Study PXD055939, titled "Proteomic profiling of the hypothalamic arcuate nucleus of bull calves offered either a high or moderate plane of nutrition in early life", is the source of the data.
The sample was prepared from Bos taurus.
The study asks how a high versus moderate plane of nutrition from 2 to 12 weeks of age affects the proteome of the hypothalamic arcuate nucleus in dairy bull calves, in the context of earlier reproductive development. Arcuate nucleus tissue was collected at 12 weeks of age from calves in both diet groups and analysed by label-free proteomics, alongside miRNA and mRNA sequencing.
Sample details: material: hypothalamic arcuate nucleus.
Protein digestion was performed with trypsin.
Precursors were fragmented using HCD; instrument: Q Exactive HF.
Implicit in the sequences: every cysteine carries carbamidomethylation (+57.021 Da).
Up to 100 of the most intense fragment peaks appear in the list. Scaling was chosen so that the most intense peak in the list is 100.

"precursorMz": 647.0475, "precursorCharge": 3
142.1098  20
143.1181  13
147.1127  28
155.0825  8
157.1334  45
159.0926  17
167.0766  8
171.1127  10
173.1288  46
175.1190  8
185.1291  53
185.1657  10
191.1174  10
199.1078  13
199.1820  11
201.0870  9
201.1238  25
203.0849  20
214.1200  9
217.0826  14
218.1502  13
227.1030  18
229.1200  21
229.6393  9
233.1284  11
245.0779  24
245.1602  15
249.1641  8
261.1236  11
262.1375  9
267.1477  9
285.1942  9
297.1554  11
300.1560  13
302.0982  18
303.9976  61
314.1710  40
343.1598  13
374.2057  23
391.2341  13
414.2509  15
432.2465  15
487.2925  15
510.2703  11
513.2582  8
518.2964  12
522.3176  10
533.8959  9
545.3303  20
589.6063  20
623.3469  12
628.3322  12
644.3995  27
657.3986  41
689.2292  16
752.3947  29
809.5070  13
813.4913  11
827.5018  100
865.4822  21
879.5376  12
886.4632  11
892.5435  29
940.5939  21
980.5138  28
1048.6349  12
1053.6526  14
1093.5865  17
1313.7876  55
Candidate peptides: {"IAEVGGVPYLLPLVNEKK": 0.90}
Modified residues: none | Calculated monoisotopic mass: 1938.1190 Da | Intensity explained: 39% | Bond coverage: 8 of 17 | Order taken from the database: I1-A2, V4-V7, P8-Y9, P12-V14, N15-K17
Peak assignments:
147.1127 y1
157.1334 a2
185.1291 b2
214.1200 internal VGG
300.1560 internal AEV
314.1710 b3
343.1598 internal VNE
374.2057 internal PYL
414.2509 y7 2+
487.2925 internal PYLL
518.2964 y4
657.3986 y11 2+
813.4913 y15 2+
827.5018 y7
886.4632 b9
940.5939 y8
1053.6526 y9
1313.7876 y11